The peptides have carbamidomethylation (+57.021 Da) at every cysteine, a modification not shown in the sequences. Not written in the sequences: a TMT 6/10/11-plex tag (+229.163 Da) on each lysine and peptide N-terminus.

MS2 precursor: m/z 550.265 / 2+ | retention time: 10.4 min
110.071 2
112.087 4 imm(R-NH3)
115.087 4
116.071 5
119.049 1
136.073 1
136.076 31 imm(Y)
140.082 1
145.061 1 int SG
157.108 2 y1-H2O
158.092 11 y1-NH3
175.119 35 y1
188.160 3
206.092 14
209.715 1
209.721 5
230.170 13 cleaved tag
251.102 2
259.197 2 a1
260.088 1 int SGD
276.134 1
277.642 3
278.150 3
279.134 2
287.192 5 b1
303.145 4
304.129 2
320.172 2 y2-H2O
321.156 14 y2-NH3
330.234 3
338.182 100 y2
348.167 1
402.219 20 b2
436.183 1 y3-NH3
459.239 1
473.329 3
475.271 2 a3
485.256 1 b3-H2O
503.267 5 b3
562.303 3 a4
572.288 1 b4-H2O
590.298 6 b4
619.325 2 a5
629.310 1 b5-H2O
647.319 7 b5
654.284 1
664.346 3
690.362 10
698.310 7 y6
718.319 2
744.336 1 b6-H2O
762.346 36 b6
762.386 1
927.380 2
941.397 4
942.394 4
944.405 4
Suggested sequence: GDTSGDYR (confidence 0.99)
Modifications: only the fixed ones
Formula: C42[13C]4H71N12[15N]O18
Monoisotopic mass: 1098.5145 Da
Share of listed intensity explained: 77%
Backbone bonds with an ion: 7 of 7
Measured neutral mass: 1098.515 Da

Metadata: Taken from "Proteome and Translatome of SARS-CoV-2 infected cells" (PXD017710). Sample organism: Homo sapiens. Conditions of this sample: run type: fraction series; material: cells; fraction: 1. The digestion used trypsin. Recorded with HCD fragmentation (instrument: Q Exactive HF).